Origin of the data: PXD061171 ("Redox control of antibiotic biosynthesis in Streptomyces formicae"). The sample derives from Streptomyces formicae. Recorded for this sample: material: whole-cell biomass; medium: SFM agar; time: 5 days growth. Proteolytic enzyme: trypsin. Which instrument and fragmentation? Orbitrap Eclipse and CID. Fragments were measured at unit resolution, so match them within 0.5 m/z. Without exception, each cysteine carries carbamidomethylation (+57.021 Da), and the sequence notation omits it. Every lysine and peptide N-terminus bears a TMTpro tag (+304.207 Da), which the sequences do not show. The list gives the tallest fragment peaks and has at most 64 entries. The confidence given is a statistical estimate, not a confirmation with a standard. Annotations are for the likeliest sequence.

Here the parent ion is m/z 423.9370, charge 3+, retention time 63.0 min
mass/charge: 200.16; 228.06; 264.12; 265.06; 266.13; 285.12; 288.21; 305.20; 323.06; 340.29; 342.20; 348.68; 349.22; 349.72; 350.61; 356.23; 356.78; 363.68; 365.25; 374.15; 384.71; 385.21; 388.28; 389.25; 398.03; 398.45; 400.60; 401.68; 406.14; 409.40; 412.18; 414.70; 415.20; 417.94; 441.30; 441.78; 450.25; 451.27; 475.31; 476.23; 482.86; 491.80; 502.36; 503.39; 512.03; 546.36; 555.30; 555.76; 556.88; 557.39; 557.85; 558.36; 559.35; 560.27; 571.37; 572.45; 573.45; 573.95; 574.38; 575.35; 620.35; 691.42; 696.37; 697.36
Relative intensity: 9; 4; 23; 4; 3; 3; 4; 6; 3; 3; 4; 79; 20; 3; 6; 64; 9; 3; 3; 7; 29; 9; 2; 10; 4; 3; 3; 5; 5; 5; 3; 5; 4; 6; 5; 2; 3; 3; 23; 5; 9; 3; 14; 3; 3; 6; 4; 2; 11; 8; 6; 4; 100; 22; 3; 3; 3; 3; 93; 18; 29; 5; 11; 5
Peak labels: 288.21 [y2] | 348.68 [y6++] | 356.23 [b4++] | 384.71 [b5++] | 389.25 [y3] | 475.31 [b2] | 476.23 [b2 isotope] | 482.86 [b7-H2O++] | 502.36 [y4] | 503.39 [y4 isotope] | 546.36 [a3] | 559.35 [y5] | 560.27 [y5 isotope] | 574.38 [b3] | 575.35 [b3 isotope] | 696.37 [y6] | 697.36 [y6 isotope]
Best match: GLVHGLTLR 99%
Theoretical neutral mass: 1268.7889 Da; Mass error: +0.2 ppm; Bonds covered: 6 of 8; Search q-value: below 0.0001; From protein: Carbohydrate kinase, FGGY (KY5_7963, A0A291QMN3); Protein positions: 360-368; Taxon: Streptomyces formicae; Order not fixed by the main ion series: G1-L2, L8-R9